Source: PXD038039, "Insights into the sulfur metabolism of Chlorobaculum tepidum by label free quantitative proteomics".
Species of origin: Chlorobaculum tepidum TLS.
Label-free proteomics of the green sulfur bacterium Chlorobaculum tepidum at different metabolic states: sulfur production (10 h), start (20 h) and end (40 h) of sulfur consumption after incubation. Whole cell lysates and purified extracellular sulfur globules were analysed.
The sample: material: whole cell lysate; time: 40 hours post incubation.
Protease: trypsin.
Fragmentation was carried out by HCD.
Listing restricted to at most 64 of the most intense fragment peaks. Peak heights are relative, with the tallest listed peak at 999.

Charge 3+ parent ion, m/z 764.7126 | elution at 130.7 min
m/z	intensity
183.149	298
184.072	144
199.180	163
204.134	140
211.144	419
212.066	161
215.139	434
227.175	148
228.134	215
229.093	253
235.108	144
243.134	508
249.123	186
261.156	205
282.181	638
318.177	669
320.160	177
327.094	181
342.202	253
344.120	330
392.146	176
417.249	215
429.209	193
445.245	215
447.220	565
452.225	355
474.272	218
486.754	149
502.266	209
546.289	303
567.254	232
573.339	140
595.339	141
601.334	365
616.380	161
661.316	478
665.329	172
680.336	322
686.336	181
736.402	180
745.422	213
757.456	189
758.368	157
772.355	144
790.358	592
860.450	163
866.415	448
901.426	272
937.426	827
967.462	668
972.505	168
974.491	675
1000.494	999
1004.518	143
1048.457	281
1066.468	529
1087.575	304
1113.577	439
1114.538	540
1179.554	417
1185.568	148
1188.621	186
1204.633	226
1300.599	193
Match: IEEDKATGGVILEFEDVEGGGK
Probability correct: 0.99
Modified residues: none
Formula: C99H158N24O38
Theoretical neutral mass: 2291.1169 Da
Precursor error: -0.4 ppm
Cleavages seen: 14 of 21
Taxon: Chlorobaculum tepidum
Order taken from the database: I1-E2, E3-A6, T7-G9, G21-K22
Peaks accounted for:
183.149	298	?
184.072	144	?
199.180	163	internal IL-CO
204.134	140	y2
211.144	419	?
212.066	161	?
215.139	434	a2
227.175	148	internal IL
228.134	215	?
229.093	253	?
235.108	144	?
243.134	508	b2
249.123	186	?
261.156	205	y3
282.181	638	?
318.177	669	y4
320.160	177	?
327.094	181	?
342.202	253	?
344.120	330	?
392.146	176	internal FED
417.249	215	?
429.209	193	y5-H2O
445.245	215	?
447.220	565	y5
452.225	355	?
474.272	218	?
486.754	149	?
502.266	209	?
546.289	303	y6
567.254	232	?
573.339	140	?
595.339	141	?
601.334	365	?
616.380	161	?
661.316	478	y7
665.329	172	?
680.336	322	?
686.336	181	b6
736.402	180	?
745.422	213	?
757.456	189	?
758.368	157	?
772.355	144	y8-H2O
790.358	592	y8
860.450	163	?
866.415	448	?
901.426	272	b9
937.426	827	y9
967.462	668	?
972.505	168	a10
974.491	675	?
1000.494	999	b10
1004.518	143	?
1048.457	281	y10-H2O
1066.468	529	y10
1087.575	304	?
1113.577	439	b11
1114.538	540	?
1179.554	417	y11
1185.568	148	?
1188.621	186	?
1204.633	226	?
1300.599	193	?